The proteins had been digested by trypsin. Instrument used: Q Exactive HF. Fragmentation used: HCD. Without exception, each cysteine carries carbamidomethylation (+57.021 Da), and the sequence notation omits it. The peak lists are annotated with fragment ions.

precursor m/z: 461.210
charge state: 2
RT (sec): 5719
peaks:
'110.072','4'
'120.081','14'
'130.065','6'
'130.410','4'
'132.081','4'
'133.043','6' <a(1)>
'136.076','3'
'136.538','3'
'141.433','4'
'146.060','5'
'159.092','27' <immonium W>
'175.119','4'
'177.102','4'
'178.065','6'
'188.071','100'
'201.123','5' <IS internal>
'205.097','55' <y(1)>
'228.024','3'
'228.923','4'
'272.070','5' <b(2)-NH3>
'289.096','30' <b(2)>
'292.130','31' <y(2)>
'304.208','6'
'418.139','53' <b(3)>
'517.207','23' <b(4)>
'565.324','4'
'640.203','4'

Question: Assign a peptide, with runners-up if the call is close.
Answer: CQEVISW
Probability: 0.98

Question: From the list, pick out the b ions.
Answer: b2, b3 and b4.

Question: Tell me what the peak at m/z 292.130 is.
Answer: For m/z 292.130, the assignment is y(2): the last 2 residues (SW), charge 1+.

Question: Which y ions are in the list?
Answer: y1 and y2.

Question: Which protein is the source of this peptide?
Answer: Heat shock 70 kDa protein 1A (HSPA1A, P0DMV8), residues 574 to 580.